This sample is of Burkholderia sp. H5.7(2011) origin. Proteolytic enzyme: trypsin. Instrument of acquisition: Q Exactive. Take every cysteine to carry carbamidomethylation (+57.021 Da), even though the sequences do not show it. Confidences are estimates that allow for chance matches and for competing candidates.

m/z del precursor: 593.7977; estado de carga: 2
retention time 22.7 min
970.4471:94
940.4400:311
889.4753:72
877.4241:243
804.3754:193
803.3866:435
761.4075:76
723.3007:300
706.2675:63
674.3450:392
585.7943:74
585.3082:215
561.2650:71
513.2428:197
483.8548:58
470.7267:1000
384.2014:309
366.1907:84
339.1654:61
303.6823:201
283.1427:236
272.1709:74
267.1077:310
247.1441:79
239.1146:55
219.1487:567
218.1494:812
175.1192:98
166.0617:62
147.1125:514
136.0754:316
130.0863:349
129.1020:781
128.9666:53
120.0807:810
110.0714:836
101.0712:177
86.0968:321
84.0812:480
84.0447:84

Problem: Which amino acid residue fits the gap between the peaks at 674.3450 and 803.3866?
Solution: With a residue mass of 129.0426, glutamate (E) matches the gap of 129.0416.

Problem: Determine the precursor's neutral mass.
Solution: 1185.581 Da, found by subtracting 1.00728 from the m/z and multiplying the difference by 2.

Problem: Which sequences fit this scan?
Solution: FVHELNNDAK
Conf.: 99%

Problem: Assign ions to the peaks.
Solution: [(84.0447, "imm E-H2O"), (84.0812, "imm K-NH3"), (86.0968, "imm L/I"), (110.0714, "imm H"), (120.0807, "imm F"), (129.1020, "y1-H2O"), (130.0863, "y1-NH3"), (147.1125, "y1"), (218.1494, "y2"), (219.1487, "a2"), (239.1146, "internal-HE-CO"), (247.1441, "b2"), (267.1077, "internal-HE"), (366.1907, "b3-H2O"), (384.2014, "b3"), (470.7267, "y8(2+)"), (513.2428, "b4"), (561.2650, "y5"), (674.3450, "y6"), (803.3866, "y7"), (940.4400, "y8")]

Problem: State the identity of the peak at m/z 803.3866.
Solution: That peak, m/z 803.3866, is y7: the last 7 residues (ELNNDAK), charge 1+.

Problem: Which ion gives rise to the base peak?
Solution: At m/z 470.7267: y8(2+), corresponding to the last 8 residues (HELNNDAK), charge 2+.

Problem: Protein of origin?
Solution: Spermidine N(1)-acetyltransferase (WS90_26740, A0A103Z927, Burkholderia cepacia), residues 22 to 31; it is shared, with other genes numbering 21.

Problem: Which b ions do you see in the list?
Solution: b2, b3 and b4.